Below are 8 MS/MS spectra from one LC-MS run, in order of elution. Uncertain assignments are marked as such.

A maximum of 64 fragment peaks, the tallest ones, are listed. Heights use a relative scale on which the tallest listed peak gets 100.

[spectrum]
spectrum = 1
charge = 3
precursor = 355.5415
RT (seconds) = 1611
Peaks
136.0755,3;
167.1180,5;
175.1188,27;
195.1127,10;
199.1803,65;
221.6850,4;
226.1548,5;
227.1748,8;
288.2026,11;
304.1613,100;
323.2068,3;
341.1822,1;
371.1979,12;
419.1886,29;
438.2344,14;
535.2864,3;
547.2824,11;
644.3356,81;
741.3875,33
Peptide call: LLPPPKN(+0.98)ER - almost certain, 99%
Molecular formula: C48H81N13O14
Bonds covered: 7 of 8
Order not shown by the fragments: none
Fragment ions: 167.1180 internal PP-28, 175.1188 y1, 195.1127 internal PP, 199.1803 a2, 226.1548 internal PK, 227.1748 b2, 304.1613 y2, 323.2068 internal PPK, 341.1822 internal PKN(+0.98), 371.1979 y6^2, 419.1886 y3, 438.2344 internal PPKN(+0.98), 535.2864 internal PPPKN(+0.98), 547.2824 y4, 644.3356 y5, 741.3875 y6

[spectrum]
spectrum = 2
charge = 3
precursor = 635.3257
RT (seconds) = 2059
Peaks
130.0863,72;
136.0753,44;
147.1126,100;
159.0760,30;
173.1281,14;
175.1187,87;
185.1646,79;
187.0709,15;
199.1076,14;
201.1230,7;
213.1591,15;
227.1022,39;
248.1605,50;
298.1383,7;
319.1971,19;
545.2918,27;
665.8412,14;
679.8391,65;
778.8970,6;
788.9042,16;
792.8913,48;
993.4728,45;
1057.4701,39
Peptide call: RRSVQWC(+57.02)AVSQPEATK via the M+1 peak - highly likely, 90%
Molecular formula: C80H131N27O25S
Bonds covered: 4 of 15
Order not shown by the fragments: R1-Q11, P12-E13
Fragment ions: 130.0863 y1-17, 147.1126 y1, 199.1076 internal PE-28, 227.1022 internal PE, 248.1605 y2, 298.1383 internal PEA, 319.1971 y3, 545.2918 y5, 679.8391 b11^2, 792.8913 b13^2

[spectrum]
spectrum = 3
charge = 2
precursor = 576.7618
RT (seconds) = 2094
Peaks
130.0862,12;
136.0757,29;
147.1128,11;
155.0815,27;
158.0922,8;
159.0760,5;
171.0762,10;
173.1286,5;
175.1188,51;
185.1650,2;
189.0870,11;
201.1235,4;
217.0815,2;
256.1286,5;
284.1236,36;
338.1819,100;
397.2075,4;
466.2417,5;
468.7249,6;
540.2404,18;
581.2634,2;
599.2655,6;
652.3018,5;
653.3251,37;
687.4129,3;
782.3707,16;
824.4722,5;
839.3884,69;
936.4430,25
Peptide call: ESPGQ(+0.98)LSDYR - almost certain, 99%
Molecular formula: C48H73N13O20
Bonds covered: 7 of 9
Order not shown by the fragments: E1-S2, S7-D8
Fragment ions: 136.0757 imm(Y), 155.0815 internal PG, 158.0922 y1-17, 173.1286 internal LS-28, 175.1188 y1, 189.0870 a2, 201.1235 internal LS, 217.0815 b2, 284.1236 internal PGQ(+0.98), 338.1819 y2, 397.2075 internal PGQ(+0.98)L, 468.7249 y8^2, 540.2404 y4, 599.2655 internal PGQ(+0.98)LSD, 653.3251 y5, 782.3707 y6, 839.3884 y7, 936.4430 y8

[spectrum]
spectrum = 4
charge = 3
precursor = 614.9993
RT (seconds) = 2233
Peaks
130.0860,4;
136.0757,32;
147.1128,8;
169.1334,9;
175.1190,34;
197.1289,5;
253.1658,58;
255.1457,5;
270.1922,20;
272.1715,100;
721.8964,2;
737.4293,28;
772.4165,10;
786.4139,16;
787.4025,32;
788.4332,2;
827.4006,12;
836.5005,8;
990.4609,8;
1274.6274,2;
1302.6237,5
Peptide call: LRPVAAEVYGTERQ(+0.98)PR - highly likely, 85%
Molecular formula: C80H131N25O25
Bonds covered: 7 of 15
Order not shown by the fragments: L1-R2, P3-E7, Y9-G10, T11-R13
Fragment ions: 136.0757 imm(Y), 169.1334 internal PV-28, 175.1190 y1, 197.1289 internal PV, 253.1658 b2-17, 255.1457 y2-17, 270.1922 b2, 272.1715 y2, 721.8964 b13^2, 737.4293 b7, 786.4139 b14^2, 787.4025 y6, 827.4006 y7-17, 836.5005 b8, 990.4609 y8-17

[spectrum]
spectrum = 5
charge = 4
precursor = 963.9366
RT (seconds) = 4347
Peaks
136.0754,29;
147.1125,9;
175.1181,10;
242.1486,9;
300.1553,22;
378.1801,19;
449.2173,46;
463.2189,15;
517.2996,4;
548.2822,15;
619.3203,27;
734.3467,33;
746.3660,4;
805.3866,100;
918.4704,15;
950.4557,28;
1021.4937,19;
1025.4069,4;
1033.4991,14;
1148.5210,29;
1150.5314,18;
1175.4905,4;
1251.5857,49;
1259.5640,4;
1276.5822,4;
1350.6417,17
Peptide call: YWC(+57.02)NDGKTPGAVNAC(+57.02)HLSC(+57.02)SALLQDN(+0.98)IADAVAC(+57.02)AK via the M+1 peak - highly likely, 85%
Molecular formula: C161H251N47O55S4
Bonds covered: 13 of 34
Order not shown by the fragments: Y1-T8, P9-A21, C33-A34
Fragment ions: 136.0754 imm(Y), 147.1125 y1, 242.1486 internal LQ, 300.1553 internal N(+0.98)IA, 378.1801 y3, 449.2173 y4, 548.2822 y5, 619.3203 y6, 734.3467 y7, 805.3866 y8, 918.4704 y9, 1025.4069 b8, 1033.4991 y10, 1148.5210 y11, 1150.5314 y21-18^2, 1175.4905 b21^2, 1259.5640 y12-17, 1276.5822 y12

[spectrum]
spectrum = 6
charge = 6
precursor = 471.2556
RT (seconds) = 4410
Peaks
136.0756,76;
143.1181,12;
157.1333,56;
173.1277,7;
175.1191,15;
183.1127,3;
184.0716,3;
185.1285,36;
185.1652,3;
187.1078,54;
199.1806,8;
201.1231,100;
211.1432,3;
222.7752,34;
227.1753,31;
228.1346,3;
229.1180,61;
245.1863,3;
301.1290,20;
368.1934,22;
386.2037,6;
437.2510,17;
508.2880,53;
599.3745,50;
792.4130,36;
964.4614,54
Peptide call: ALNSIIDVYHKYSLIKGN(+0.98)FHAVYR - highly likely, 90%
Molecular formula: C132H200N34O35
Bonds covered: 7 of 23
Order not shown by the fragments: A1-L2, N3-S4, I5-K16, G17-N18, F19-H20, V22-Y23
Fragment ions: 136.0756 imm(Y), 157.1333 a2, 173.1277 internal SI-28, 175.1191 y1, 183.1127 internal SI-18, 185.1285 b2, 199.1806 internal II-28, 201.1231 internal SI, 227.1753 internal II, 228.1346 internal LN, 229.1180 internal ID, 301.1290 internal YH, 368.1934 b4-18, 386.2037 b4, 437.2510 y3, 508.2880 y4, 792.4130 y6, 964.4614 y8

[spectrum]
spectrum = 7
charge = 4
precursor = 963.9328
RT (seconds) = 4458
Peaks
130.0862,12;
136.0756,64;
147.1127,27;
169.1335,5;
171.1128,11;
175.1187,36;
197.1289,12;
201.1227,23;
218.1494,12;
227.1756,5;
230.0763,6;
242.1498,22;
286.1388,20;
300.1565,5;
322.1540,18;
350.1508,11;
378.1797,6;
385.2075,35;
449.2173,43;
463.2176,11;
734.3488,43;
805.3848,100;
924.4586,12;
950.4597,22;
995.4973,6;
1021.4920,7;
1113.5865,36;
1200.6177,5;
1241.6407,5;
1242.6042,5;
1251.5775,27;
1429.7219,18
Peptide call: YWC(+57.02)N(+0.98)DGKTPGAVNAC(+57.02)HLSC(+57.02)SALLQDNIADAVAC(+57.02)AK via the M+1 peak - less likely, 15%; YWC(+57.02)N(+0.98)DGKTPGAVN(+0.98)AC(+57.02)HLSC(+57.02)SALLQDNIADAVAC(+57.02)AK - less likely, 10%; YWC(+57.02)NDGKTPGAVN(+0.98)AC(+57.02)HLSC(+57.02)SALLQ(+0.98)DNIADAVAC(+57.02)AK - less likely, 5%; YWC(+57.02)NDGKTPGAVN(+0.98)AC(+57.02)HLSC(+57.02)SALLQDN(+0.98)IADAVAC(+57.02)AK - less likely, 5%
Fragment ions under the best match: 130.0862 y1-17, 136.0756 imm(Y), 147.1127 y1, 171.1128 internal AV, 201.1227 y2-17, 218.1494 y2, 227.1756 internal LL, 230.0763 internal DN, 242.1498 internal LQ, 286.1388 internal DAV, 300.1565 internal IAD, 322.1540 a2, 350.1508 b2, 378.1797 y3, 449.2173 y4, 734.3488 y7, 805.3848 y8, 1251.5775 y23^2

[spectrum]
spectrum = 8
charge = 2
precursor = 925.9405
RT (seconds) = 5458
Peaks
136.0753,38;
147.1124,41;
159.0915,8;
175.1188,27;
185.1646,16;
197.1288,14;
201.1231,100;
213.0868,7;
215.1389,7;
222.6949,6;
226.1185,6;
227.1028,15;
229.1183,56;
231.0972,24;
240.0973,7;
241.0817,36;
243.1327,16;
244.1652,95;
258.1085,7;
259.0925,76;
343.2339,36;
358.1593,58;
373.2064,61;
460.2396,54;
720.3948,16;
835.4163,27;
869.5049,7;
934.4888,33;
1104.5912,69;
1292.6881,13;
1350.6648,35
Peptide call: EQ(+0.98)LQ(+0.98)DMGLVDLFSPEK - highly likely, 90%; EQ(+0.98)LQDMGLVDLFSPEK via the M+1 peak - less likely, 5%
Either deamidation, or the instrument picked a heavier isotope.
Molecular formula: C81H127N17O30S
Bonds covered: 9 of 15
Order not shown by the fragments: E1-Q2, L3-Q4, D5-M6, G7-L8, L11-F12, P14-E15
Fragment ions under the best match: 147.1124 y1, 201.1231 internal DL-28, 215.1389 internal Q(+0.98)L-28, 227.1028 internal PE, 229.1183 internal DL, 231.0972 a2, 241.0817 b2-18, 243.1327 internal Q(+0.98)L, 259.0925 b2, 358.1593 internal LQ(+0.98)D, 373.2064 y3, 460.2396 y4, 720.3948 y6, 835.4163 y7, 934.4888 y8, 1104.5912 y10, 1350.6648 y12

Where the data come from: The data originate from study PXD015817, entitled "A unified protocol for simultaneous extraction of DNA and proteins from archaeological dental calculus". Origin (species): Homo sapiens. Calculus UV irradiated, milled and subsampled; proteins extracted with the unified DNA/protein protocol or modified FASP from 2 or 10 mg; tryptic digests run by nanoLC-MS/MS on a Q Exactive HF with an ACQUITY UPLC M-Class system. Experimental condition: material: archaeological dental calculus. The sample was digested using trypsin.